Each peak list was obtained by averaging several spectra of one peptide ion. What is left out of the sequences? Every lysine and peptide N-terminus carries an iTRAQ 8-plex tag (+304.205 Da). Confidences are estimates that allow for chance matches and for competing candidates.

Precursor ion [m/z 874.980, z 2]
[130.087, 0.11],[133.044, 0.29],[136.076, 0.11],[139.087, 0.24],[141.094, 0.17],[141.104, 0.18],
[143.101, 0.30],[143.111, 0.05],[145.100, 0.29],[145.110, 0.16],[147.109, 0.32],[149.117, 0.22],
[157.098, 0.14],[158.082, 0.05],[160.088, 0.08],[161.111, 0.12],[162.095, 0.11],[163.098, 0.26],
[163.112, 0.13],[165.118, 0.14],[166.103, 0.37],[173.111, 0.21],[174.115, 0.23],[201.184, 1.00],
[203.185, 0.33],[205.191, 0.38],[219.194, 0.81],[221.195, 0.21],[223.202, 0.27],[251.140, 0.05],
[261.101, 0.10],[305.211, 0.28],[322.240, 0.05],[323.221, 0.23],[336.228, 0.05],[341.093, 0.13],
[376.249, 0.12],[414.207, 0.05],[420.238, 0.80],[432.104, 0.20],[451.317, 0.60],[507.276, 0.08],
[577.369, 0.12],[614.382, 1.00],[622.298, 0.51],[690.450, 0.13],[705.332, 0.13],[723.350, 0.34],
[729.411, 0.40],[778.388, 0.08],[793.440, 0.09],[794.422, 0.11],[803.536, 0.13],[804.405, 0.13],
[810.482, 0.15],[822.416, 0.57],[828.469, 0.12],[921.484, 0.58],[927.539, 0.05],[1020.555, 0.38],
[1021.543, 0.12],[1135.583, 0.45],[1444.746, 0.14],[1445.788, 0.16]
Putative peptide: DSDTVVVN(+0.98)YK
Probability correct: 0.99
Also possible: n/a
Modifications: deamidation on N8
Formula: C63[13C]14H125N17[15N]2O26
Order taken from the database: none
Fragment ions:
* 136.076 = imm. Y
* 305.211 = cleaved tag
* 420.238 = b1+
* 451.317 = y1+
* 507.276 = b2+
* 614.382 = y2+
* 622.298 = b3+
* 705.332 = b4-H2O+
* 723.350 = b4+
* 729.411 = y3+
* 794.422 = a5+
* 804.405 = b5-H2O+
* 822.416 = b5+
* 828.469 = y4+
* 921.484 = b6+
* 927.539 = y5+
* 1020.555 = b7+
* 1021.543 = b7+ M+1
* 1135.583 = b8+

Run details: Biological source: Escherichia coli. Ions fragmented via HCD.